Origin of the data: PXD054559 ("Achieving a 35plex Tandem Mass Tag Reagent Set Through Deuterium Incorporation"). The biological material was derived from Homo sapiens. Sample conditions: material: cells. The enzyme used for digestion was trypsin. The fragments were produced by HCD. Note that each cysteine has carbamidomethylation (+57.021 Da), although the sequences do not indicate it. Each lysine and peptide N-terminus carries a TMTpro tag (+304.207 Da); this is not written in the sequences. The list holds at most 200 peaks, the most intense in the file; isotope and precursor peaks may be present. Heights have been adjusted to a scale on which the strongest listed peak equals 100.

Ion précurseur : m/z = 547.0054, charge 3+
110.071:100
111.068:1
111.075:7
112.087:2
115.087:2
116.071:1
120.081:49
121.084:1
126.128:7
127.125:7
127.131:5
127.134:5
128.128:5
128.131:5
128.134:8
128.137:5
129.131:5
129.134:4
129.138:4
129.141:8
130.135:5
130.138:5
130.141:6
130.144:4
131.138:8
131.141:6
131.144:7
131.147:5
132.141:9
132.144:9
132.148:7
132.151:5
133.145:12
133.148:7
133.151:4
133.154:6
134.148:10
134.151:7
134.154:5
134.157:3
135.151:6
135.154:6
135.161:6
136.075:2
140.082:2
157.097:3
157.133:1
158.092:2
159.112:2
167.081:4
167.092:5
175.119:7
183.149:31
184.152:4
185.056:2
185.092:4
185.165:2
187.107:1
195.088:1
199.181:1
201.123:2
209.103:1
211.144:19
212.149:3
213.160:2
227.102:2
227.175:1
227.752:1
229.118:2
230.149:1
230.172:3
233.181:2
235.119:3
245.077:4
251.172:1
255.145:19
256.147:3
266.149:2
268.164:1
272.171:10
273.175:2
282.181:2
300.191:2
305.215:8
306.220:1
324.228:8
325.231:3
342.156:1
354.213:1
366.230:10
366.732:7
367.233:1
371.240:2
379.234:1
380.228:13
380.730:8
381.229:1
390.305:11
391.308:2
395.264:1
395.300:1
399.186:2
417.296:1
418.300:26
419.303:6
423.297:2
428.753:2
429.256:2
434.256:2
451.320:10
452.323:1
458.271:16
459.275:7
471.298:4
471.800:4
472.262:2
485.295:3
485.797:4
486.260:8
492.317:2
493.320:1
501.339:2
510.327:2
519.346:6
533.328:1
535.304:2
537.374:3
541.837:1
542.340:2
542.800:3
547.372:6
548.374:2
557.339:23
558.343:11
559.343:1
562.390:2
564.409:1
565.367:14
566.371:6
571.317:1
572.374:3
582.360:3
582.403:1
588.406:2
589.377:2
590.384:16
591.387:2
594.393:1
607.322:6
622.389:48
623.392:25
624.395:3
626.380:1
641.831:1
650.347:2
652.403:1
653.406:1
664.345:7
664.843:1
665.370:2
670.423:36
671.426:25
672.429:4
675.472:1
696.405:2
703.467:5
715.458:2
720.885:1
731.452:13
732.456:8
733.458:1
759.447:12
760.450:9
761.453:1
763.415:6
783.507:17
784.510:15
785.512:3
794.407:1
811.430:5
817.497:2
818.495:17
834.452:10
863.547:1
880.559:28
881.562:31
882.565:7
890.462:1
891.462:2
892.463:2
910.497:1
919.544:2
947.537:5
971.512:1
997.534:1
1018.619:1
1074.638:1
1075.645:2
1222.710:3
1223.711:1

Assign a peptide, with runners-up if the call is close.
LFGHPLLVSVPR
Probability: 99%

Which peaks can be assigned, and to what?
110.071,H immonium
111.075,H immonium 13C
112.087,R-NH3 immonium
120.081,F immonium
121.084,F immonium 13C
126.128,reporter
127.125,reporter
127.131,reporter
127.134,reporter
128.128,reporter
128.131,reporter
128.134,reporter
128.137,reporter
129.131,reporter
129.134,reporter
129.138,reporter
129.141,reporter
130.135,reporter
130.138,reporter
130.141,reporter
130.144,reporter
131.138,reporter
131.141,reporter
131.144,reporter
131.147,reporter
132.141,reporter
132.144,reporter
132.148,reporter
132.151,reporter
133.145,reporter
133.148,reporter
133.151,reporter
133.154,reporter
134.148,reporter
134.151,reporter
134.154,reporter
134.157,reporter
135.151,reporter
135.154,reporter
135.161,reporter
158.092,y1-NH3
159.112,internal-VS-CO
167.092,internal-GH-CO
175.119,y1
183.149,internal-PL-CO
184.152,internal-PL-CO 13C
185.165,internal-LV-CO
187.107,internal-VS
195.088,internal-GH
199.181,internal-LL-CO
211.144,internal-PL
212.149,internal-PL 13C
213.160,internal-LV
227.175,internal-LL
235.119,internal-HP
255.145,y2-NH3
256.147,y2-NH3 13C
272.171,y2
273.175,y2 13C
282.181,internal-LVS-H2O
300.191,internal-LVS
305.215,whole tag
306.220,whole tag 13C
324.228,internal-PLL
325.231,internal-PLL 13C
342.156,internal-FGH
354.213,y3-NH3
371.240,y3
380.228,b4++
380.730,b4++ 13C
381.229,b4++ 13C2
390.305,a1
391.308,a1 13C
418.300,b1
419.303,b1 13C
423.297,internal-PLLV
428.753,b5++
429.256,b5++ 13C
458.271,y4
459.275,y4 13C
485.295,b6++
510.327,internal-PLLVS
537.374,a2
541.837,b7++
557.339,y5
558.343,y5 13C
559.343,y5 13C2
565.367,b2
566.371,b2 13C
582.360,b8-H2O++
594.393,a3
622.389,b3
623.392,b3 13C
624.395,b3 13C2
670.423,y6
671.426,y6 13C
672.429,y6 13C2
731.452,a4
732.456,a4 13C
733.458,a4 13C2
759.447,b4
760.450,b4 13C
761.453,b4 13C2
783.507,y7
784.510,y7 13C
785.512,y7 13C2
880.559,y8
881.562,y8 13C
882.565,y8 13C2
1074.638,y10

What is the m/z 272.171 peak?
Peak at m/z 272.171, assigned y2: the last 2 residues (PR), charge 1+.

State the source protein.
Ubiquitin carboxyl-terminal hydrolase 11 (USP11, P51784), residues 612 to 623.

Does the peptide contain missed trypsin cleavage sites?
None.

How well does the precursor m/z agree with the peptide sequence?
Calc. m/z 547.0053, error +0.1 ppm.